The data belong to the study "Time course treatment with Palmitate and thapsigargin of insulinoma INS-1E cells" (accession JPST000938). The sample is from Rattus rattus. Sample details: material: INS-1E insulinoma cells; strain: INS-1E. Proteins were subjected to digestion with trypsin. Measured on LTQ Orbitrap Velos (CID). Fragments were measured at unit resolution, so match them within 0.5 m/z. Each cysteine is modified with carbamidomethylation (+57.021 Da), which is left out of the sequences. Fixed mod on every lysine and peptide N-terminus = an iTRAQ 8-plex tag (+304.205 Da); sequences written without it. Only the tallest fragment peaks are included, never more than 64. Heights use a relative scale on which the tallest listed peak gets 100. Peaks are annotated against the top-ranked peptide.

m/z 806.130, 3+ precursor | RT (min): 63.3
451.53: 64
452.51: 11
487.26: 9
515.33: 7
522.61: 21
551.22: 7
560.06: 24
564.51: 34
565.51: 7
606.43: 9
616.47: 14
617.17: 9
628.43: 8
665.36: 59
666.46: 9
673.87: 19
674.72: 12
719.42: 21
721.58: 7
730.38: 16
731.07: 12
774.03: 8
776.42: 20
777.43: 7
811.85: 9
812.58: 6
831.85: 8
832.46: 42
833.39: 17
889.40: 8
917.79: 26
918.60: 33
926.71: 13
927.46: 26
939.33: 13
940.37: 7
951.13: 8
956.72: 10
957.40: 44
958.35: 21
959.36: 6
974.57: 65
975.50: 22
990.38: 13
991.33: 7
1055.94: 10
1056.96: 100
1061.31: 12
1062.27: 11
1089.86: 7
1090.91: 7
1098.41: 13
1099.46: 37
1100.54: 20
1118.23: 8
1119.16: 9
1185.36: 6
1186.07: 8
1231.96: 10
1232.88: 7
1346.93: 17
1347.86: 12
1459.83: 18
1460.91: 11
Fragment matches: 451.53 [y(1)+]; 564.51 [y(2)+]; 665.36 [y(3)+]; 957.40 [y(5)+]; 606.43 [b(3)+]; 719.42 [b(4)+]; 832.46 [b(5)+]; 889.40 [b(6)+]; 990.38 [b(7)+]; 560.06 [b(9)++]; 616.47 [b(10)++]; 1346.93 [b(11)+]; 673.87 [b(11)++]; 1459.83 [b(12)+]; 730.38 [b(12)++]; 811.85 [b(13)++]; 927.46 [b(15)++]; 776.42 [y(4)-H2O+]; 721.58 [b(12)-H2O++]; 974.57 [b(16)-H2O++]; 452.51 [y(1)+ M+1]; 565.51 [y(2)+ M+1]; 666.46 [y(3)+ M+1]; 833.39 [b(5)+ M+1]; 958.35 [y(5)+ M+1]; 991.33 [b(7)+ M+1]; 1347.86 [b(11)+ M+1]; 1460.91 [b(12)+ M+1]
Plausible peptides: {"SDVLLGTAGLDIYETLK": "high, 99%"}
Modified residues: only the fixed ones
Theoretical neutral mass: 2415.3722 Da
Explained intensity: 55%
Protein match: E3 ubiquitin-protein ligase (Itch, A0A0G2K9T1)
Observed mass: 2415.368 Da